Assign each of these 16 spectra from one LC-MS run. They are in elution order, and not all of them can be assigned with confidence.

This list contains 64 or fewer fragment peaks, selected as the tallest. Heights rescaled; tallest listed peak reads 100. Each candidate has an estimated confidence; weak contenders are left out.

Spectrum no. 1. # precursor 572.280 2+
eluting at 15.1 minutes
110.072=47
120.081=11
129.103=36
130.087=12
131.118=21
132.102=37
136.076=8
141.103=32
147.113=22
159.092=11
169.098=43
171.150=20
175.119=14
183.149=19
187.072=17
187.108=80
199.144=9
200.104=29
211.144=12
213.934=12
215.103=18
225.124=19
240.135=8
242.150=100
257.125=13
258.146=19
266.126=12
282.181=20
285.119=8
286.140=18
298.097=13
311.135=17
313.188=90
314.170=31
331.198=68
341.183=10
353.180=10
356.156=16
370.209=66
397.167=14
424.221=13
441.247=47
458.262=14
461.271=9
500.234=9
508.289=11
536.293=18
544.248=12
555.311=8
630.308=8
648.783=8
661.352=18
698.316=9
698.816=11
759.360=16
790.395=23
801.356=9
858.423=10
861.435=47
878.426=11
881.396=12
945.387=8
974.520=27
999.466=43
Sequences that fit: unknown
Precursor neutral mass: 1142.545 Da

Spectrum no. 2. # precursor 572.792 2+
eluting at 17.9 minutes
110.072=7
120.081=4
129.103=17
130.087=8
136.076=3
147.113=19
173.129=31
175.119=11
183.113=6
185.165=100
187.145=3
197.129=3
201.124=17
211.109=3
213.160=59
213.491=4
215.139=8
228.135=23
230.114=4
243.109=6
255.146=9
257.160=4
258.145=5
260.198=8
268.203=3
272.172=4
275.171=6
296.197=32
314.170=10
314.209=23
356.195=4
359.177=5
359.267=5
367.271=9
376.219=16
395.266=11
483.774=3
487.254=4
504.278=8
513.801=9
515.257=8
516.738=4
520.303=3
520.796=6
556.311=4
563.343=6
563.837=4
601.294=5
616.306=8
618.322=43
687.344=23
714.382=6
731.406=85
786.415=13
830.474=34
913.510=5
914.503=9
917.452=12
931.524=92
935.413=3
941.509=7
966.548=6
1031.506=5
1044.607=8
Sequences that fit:
1. INMVATPENR (90%)
Modifications: none | Formula: C47H81N15O16S | Cleavages seen: 6 of 9 | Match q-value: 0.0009 | Source protein: chitinase (chia.1, Q7ZVF1) | Protein positions: 108-117 | Protein's organism: Danio rerio | Precursor neutral mass: 1143.569 Da | Termini: one end was not made by the enzyme
Ions assigned: 687.344 (y6) | 228.135 (b2) | 786.415 (y7) | 917.452 (y8) | 175.119 (y1) | 616.306 (y5) | 515.257 (y4) | 359.177 (b3) | 211.109 (b2-NH3)

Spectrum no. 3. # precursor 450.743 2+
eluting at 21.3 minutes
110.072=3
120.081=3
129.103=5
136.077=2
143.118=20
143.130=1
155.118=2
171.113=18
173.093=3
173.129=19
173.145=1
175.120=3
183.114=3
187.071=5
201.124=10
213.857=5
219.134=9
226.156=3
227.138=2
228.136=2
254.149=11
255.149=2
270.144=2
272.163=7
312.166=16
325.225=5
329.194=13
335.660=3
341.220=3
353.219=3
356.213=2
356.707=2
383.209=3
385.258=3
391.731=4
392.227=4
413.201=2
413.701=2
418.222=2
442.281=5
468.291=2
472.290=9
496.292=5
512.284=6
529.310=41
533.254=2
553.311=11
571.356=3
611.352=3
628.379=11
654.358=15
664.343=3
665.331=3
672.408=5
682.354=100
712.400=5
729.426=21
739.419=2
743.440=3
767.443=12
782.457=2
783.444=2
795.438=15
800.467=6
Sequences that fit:
1. RPELGELS (95%)
Modifications: none | Formula: C38H65N11O14 | Cleavages seen: 5 of 7 | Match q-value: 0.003 | Source protein: NADH dehydrogenase [ubiquinone] 1 alpha subcomplex subunit 8 (ndufa8, Q6PC22) | Protein positions: 119-126 | Protein's organism: Danio rerio | Precursor neutral mass: 899.471 Da | Termini: one end was not made by the enzyme
Ions assigned: 682.354 (b6) | 654.358 (a6) | 795.438 (b7) | 767.443 (a7) | 553.311 (b5) | 201.124 (y2-H2O) | 219.134 (y2) | 496.292 (b4) | 383.209 (b3) | 664.343 (b6-H2O) | 665.331 (b6-NH3) | 468.291 (a4)

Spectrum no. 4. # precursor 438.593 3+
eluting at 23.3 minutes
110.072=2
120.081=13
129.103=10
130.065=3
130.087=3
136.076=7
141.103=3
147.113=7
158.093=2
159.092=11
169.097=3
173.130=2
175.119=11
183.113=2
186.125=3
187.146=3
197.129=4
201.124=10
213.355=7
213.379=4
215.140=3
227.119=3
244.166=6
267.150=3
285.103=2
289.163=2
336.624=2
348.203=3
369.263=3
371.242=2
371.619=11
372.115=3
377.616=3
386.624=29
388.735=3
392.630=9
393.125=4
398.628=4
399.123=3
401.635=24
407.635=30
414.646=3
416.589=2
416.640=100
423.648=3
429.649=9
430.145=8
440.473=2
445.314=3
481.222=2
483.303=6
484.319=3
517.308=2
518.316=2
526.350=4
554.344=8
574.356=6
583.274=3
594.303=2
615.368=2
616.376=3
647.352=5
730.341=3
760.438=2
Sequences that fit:
1. RLVNAWEK[+57.0215]IK (35%)
Precursor neutral mass: 1312.757 Da
Ions assigned: 159.092 (imm(W)) | 129.103 (y1-H2O) | 554.344 (b5) | 147.113 (y1) | 483.303 (b4) | 574.356 (y4) | 526.350 (a5) | 130.087 (y1-NH3) | 445.314 (y3) | 369.263 (b3) | 760.438 (y5)

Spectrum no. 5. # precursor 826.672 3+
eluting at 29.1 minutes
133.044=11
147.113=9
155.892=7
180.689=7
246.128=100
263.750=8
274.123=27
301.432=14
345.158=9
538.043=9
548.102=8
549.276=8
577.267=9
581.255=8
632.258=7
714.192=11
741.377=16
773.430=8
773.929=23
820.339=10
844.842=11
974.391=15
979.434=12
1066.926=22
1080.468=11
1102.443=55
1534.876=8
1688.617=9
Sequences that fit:
1. C[+57.0215]IAGQC[+57.0215]VC[+57.0215]DEGFTGEDC[+57.0215]SQRK selected as M+1 (90%)
Modifications: carbamidomethylation on C1, carbamidomethylation on C6, carbamidomethylation on C8 and carbamidomethylation on C17 | Formula: C96H153N31O38S4 | Cleavages seen: 7 of 20 | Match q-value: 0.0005 | Source protein: Tenascin isoform X1 (tnca, A0AB32TRK9) | Protein positions: 480-500 | Protein's organism: Danio rerio | Precursor neutral mass: 2476.994 Da (M+1 peak)
Ions assigned: 246.128 (a2) | 1102.443 (y19++) | 274.123 (b2) | 1066.926 (y18++) | 974.391 (y16++) | 979.434 (y8) | 1080.468 (y9) | 844.842 (y14++) | 133.044 (a1) | 820.339 (parent-H2O+++) | 147.113 (y1) | 345.158 (b3)

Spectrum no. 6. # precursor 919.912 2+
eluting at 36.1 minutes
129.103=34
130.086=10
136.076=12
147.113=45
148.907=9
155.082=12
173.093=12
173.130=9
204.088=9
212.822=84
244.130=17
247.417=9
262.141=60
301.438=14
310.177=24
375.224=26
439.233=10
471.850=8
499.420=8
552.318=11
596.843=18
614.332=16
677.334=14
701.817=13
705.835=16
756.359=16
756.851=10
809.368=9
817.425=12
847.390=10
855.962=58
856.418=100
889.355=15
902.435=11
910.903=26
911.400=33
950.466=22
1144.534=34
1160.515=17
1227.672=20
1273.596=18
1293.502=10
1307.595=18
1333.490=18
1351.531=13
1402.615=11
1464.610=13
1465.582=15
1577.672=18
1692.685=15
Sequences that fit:
1. SGSNWYH[+57.0215]TC[+57.0215]GGSLIDK (40%)
Precursor neutral mass: 1837.809 Da
Ions assigned: 262.141 (y2) | 147.113 (y1) | 129.103 (y1-H2O) | 1144.534 (y10) | 911.400 (parent-NH3++) | 910.903 (parent-H2O++) | 375.224 (y3) | 950.466 (y9) | 1307.595 (y11) | 1577.672 (b14) | 1333.490 (b12-H2O) | 244.130 (y2-H2O) | 1692.685 (b15) | 889.355 (b7) | 1464.610 (b13) | 1351.531 (b12) | 136.076 (imm(Y)) | 130.086 (y1-NH3)

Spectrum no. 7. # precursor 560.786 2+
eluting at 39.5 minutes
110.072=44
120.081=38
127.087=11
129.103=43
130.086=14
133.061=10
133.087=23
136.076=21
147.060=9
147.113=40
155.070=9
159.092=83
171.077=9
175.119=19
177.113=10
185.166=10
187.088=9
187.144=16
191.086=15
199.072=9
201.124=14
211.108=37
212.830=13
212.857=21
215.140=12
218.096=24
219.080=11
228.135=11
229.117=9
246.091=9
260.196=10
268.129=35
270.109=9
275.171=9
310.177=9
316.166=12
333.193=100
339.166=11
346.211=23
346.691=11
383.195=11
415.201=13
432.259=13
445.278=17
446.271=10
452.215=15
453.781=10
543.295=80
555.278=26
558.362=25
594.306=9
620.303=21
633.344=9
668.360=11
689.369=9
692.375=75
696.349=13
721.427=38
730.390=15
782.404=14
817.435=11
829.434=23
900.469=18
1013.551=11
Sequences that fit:
1. IN[-17.0265]GANLGSTYK (70%)
Precursor neutral mass: 1119.557 Da
Ions assigned: 129.103 (y1-H2O) | 147.113 (y1) | 211.108 (b2) | 268.129 (b3) | 555.278 (y5) | 136.076 (imm(Y)) | 782.404 (y7) | 130.086 (y1-NH3) | 339.166 (b4) | 383.195 (y7-NH3++) | 668.360 (y6) | 310.177 (y2)

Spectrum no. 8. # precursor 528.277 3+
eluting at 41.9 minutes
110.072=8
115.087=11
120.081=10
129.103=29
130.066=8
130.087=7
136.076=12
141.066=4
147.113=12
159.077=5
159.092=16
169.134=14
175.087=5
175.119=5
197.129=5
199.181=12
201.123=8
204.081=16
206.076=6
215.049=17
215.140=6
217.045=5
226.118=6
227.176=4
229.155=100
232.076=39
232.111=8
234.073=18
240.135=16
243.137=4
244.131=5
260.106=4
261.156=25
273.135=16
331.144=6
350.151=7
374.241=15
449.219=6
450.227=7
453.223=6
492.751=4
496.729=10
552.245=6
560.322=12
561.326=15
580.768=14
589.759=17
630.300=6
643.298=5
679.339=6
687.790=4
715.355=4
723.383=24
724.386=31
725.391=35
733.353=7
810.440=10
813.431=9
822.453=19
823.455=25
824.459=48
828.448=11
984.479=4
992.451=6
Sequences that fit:
1. ILPVGAQNFHEAMR (80%)
Precursor neutral mass: 1581.809 Da
Ions assigned: 580.768 (y10++) | 199.181 (a2) | 120.081 (imm(F)) | 110.072 (imm(H)) | 630.300 (y11++) | 175.119 (y1) | 643.298 (y5) | 227.176 (b2)

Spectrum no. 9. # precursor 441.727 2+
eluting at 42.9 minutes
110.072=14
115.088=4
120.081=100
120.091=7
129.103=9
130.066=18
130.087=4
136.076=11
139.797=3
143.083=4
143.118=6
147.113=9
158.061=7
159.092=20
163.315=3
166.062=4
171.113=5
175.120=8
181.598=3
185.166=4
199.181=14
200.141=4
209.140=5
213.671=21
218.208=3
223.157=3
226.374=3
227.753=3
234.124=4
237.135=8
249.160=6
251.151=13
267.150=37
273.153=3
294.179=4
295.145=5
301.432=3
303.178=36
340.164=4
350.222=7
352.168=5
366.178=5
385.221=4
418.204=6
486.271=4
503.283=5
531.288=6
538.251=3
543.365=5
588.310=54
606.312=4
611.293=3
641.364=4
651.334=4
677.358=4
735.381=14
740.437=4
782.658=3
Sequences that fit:
1. FFGIDQR (99%)
Modifications: none | Formula: C41H59N11O11 | Cleavages seen: 6 of 6 | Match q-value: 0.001 | Source protein: Si:dkey-256h2.1 (si:dkey-256h2.1, F1Q727) | Protein positions: 324-330 | Protein's organism: Danio rerio | Precursor neutral mass: 881.439 Da | Termini: one end was not made by the enzyme
Ions assigned: 120.081 (imm(F)) | 588.310 (y5) | 267.150 (a2) | 303.178 (y2) | 735.381 (y6) | 175.120 (y1) | 418.204 (y3) | 143.118 (internal GI-CO) | 531.288 (y4) | 352.168 (b3) | 171.113 (internal GI) | 295.145 (b2)

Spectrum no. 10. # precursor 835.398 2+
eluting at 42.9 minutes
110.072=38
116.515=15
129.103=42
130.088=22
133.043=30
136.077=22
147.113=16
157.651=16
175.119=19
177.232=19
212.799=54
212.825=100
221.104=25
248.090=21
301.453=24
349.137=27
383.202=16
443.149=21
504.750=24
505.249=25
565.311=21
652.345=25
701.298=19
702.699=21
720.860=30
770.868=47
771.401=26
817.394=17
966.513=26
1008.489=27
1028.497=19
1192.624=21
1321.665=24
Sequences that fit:
1. INTHVSPVC[+57.0215]LAETND (90%)
Modifications: carbamidomethylation on C9 | Formula: C69H112N20O26S | Cleavages seen: 6 of 14 | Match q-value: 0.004 | Precursor neutral mass: 1668.781 Da | Termini: one end was not made by the enzyme
Ions assigned: 110.072 (imm(H)) | 133.043 (imm(C(cam))) | 1008.489 (b9) | 349.137 (y3) | 505.249 (b9++ M+1) | 652.345 (b6) | 504.750 (b9++) | 1321.665 (b12) | 1192.624 (b11) | 565.311 (b5) | 248.090 (y2)

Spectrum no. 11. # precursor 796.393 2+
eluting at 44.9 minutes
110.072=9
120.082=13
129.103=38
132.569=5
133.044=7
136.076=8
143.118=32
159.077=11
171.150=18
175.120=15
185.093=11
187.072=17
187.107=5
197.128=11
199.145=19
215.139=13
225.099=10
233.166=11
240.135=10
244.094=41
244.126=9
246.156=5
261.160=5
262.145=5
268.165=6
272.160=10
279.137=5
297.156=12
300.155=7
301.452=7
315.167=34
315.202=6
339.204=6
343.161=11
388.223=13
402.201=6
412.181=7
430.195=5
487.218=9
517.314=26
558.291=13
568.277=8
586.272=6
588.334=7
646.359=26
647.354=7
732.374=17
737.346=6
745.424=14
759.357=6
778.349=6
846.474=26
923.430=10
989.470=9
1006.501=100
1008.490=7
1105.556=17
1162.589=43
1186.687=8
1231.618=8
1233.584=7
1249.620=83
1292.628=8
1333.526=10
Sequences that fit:
1. GEGVSGVC[+57.0215]TVEGTLAR (99%)
Modifications: carbamidomethylation on C8 | Formula: C64H110N20O25S | Cleavages seen: 12 of 15 | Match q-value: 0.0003 | Source protein: C-type mannose receptor 2 isoform X1 (LOC100537272, A0AC58IBQ2) | Protein positions: 783-798 | Protein's organism: Danio rerio | Precursor neutral mass: 1590.771 Da | Termini: one end was not made by the enzyme
Ions assigned: 1006.501 (y9) | 1249.620 (y12) | 1162.589 (y11) | 244.094 (b3) | 315.167 (a4) | 646.359 (y6) | 846.474 (y8) | 517.314 (y5) | 1105.556 (y10) | 187.072 (b2) | 175.120 (y1) | 745.424 (y7) | 558.291 (a7) | 215.139 (internal TL) | 343.161 (b4) | 197.128 (internal TL-H2O) | 159.077 (a2) | 272.160 (internal GTL) | 989.470 (y9-NH3) | 487.218 (b6) | 1231.618 (y12-H2O) | 568.277 (b7-H2O) | 412.181 (b5-H2O) | 133.044 (imm(C(cam))) | 402.201 (a5) | 759.357 (y15-NH3++) | 586.272 (b7) | 187.107 (internal VS) | 430.195 (b5) | 246.156 (y2)

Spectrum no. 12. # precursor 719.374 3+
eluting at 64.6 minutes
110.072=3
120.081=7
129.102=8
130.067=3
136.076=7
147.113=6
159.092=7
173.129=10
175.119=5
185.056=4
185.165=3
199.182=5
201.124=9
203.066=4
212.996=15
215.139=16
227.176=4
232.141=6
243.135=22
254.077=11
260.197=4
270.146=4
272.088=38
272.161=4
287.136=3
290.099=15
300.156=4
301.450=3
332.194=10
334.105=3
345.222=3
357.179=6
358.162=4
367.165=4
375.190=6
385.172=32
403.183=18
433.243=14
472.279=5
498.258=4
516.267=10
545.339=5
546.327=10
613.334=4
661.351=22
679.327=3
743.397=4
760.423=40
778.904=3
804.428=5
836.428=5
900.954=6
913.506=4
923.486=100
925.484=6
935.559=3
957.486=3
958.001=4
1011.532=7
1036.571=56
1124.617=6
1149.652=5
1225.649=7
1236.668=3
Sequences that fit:
1. IEIEDAM[+15.9949]LTLSGQH[+57.0215]SIIGR (70%)
Precursor neutral mass: 2155.100 Da
Ions assigned: 243.135 (b2) | 215.139 (a2) | 1225.649 (y11) | 1011.532 (y9) | 232.141 (y2) | 1124.617 (y10) | 900.954 (y16++) | 545.339 (y5) | 836.428 (y15++) | 804.428 (y15-CH4SO++) | 175.119 (y1) | 613.334 (y11++) | 743.397 (y13++) | 957.486 (y17++) | 345.222 (y3) | 110.072 (imm(H)) | 778.904 (y14++)

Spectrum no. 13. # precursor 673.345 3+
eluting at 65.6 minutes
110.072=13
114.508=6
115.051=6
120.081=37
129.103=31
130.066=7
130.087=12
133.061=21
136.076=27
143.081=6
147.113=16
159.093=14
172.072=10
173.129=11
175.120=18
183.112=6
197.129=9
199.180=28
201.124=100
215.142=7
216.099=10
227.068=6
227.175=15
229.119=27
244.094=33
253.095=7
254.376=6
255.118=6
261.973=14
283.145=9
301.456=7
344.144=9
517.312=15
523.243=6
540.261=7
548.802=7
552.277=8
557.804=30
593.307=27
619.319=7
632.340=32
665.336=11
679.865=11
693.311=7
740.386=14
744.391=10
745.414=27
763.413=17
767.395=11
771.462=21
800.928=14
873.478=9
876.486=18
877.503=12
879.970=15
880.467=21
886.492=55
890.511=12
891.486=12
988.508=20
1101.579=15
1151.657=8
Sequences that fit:
1. GGGSGTLEEKIDQLDTQIR selected as M+1 (99%)
Modifications: none | Formula: C83H141N25O33 | Cleavages seen: 13 of 18 | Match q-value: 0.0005 | Source protein: Bri3-binding protein (bri3bp, A2CEA9) | Protein positions: 197-215 | Protein's organism: Danio rerio | Precursor neutral mass: 2017.013 Da (M+1 peak)
Ions assigned: 632.340 (y5) | 745.414 (y6) | 880.467 (y15++ M+1) | 988.508 (y8) | 175.120 (y1) | 879.970 (y15++) | 517.312 (y4) | 1101.579 (y9) | 800.928 (y13++) | 679.865 (y11++) | 744.391 (y12++) | 172.072 (b3) | 873.478 (y7) | 115.051 (b2)

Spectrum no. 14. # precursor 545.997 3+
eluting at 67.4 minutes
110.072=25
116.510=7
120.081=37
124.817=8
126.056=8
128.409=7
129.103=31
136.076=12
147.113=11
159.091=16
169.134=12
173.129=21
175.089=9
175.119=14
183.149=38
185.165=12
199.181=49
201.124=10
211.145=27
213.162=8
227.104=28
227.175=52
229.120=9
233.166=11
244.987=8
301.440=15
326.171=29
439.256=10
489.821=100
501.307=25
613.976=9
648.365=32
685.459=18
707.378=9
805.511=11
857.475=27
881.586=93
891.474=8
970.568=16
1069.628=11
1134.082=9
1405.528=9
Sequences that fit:
1. ILIPEVLGAEVPKEK selected as M+1 (99%)
Modifications: none | Formula: C76H131N17O22 | Cleavages seen: 7 of 14 | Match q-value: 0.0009 | Source protein: glutathione transferase (gstt1b, Q6PH41) | Protein positions: 118-132 | Protein's organism: Danio rerio | Precursor neutral mass: 1634.969 Da (M+1 peak)
Ions assigned: 227.175 (b2) | 199.181 (a2) | 648.365 (y12++) | 129.103 (y1-H2O) | 326.171 (internal PEV) | 857.475 (y8) | 501.307 (y4) | 970.568 (y9) | 1069.628 (y10) | 147.113 (y1) | 439.256 (internal IPEV)

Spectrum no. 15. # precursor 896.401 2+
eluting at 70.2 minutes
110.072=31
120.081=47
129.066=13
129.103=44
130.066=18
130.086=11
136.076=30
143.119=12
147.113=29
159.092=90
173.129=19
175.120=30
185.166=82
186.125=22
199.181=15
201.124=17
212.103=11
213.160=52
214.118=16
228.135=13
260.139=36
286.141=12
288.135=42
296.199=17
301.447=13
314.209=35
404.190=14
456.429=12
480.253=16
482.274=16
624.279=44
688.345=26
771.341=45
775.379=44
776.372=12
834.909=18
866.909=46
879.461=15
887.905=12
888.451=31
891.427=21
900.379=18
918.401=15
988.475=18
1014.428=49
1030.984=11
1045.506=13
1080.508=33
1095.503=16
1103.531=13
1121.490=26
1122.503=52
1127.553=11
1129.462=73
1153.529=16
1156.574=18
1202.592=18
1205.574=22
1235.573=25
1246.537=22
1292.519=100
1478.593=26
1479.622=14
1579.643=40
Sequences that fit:
1. LVTWYDNEFGYS[+27.9949]NR (85%)
Modifications: formylation on S12 | Formula: C82H110N20O26 | Cleavages seen: 10 of 13 | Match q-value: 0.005 | Source protein: Glyceraldehyde-3-phosphate dehydrogenase (gapdh, Q5XJ10) | Protein positions: 308-321 | Protein's organism: Danio rerio | Precursor neutral mass: 1790.787 Da
Ions assigned: 1292.519 (y10) | 159.092 (imm(W)) | 185.166 (a2) | 1129.462 (y9) | 213.160 (b2) | 1014.428 (y8) | 120.081 (imm(F)) | 771.341 (y6) | 624.279 (y5) | 288.135 (internal TW) | 1579.643 (y12) | 260.139 (internal TW-CO) | 314.209 (b3) | 175.120 (y1) | 136.076 (imm(Y)) | 1478.593 (y11) | 173.129 (internal VT-CO) | 900.379 (y7) | 296.199 (b3-H2O) | 201.124 (internal VT) | 482.274 (b4-H2O) | 404.190 (y3) | 887.905 (parent-NH3++)

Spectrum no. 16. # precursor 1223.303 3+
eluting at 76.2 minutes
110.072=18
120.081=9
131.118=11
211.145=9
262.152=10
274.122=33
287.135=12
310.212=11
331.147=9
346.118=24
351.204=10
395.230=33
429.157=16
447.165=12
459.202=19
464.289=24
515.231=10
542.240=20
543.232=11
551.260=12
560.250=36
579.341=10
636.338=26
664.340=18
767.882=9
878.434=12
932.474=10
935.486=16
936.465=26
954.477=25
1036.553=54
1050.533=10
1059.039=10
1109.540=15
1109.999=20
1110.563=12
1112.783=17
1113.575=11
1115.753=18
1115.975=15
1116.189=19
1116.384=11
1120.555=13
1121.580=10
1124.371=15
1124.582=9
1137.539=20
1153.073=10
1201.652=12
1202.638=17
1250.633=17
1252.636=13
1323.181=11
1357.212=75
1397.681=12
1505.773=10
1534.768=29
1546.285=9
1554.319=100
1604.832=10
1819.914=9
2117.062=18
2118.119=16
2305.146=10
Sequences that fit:
1. LC[+57.0215]GQTPPSIPIVVSTPSLWVHFLSDEAVGDLGFK selected as M+1 (99%)
Modifications: carbamidomethylation on C2 | Formula: C169H260N40O49S | Cleavages seen: 17 of 33 | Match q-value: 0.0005 | Source protein: Cubilin (cubn, A0A8M9PME6) | Protein positions: 2656-2689 | Protein's organism: Danio rerio | Precursor neutral mass: 3666.887 Da (M+1 peak)
Ions assigned: 1554.319 (y29++) | 1357.212 (y25++) | 560.250 (b5) | 274.122 (b2) | 395.230 (internal PPSI) | 1534.768 (y14) | 936.465 (b9-H2O) | 636.338 (y6) | 954.477 (b9) | 464.289 (y4) | 346.118 (internal C[+57.0215]GQ) | 1137.539 (y11) | 542.240 (b5-H2O) | 459.202 (b4) | 2117.062 (y19) | 110.072 (imm(H)) | 1250.633 (y12) | 935.486 (y9) | 287.135 (internal GQT) | 1397.681 (y13) | 447.165 (internal C[+57.0215]GQT) | 310.212 (internal PIV) | 543.232 (b5-NH3) | 1505.773 (y28++) | 351.204 (y3) | 1050.533 (y19-NH3++) | 1604.832 (y30++) | 1059.039 (y19++) | 1153.073 (y21++) | 2305.146 (y21) | 211.145 (internal IP) | 331.147 (b3) | 767.882 (y14++) | 120.081 (imm(F)) | 1819.914 (y16)

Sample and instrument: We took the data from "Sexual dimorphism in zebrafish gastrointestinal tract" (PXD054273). The sample was obtained from Danio rerio. The sample: material: gastrointestinal tract. Digestion was done with trypsin. For these measurements the instrument was Q Exactive HF and fragmentation was done by HCD.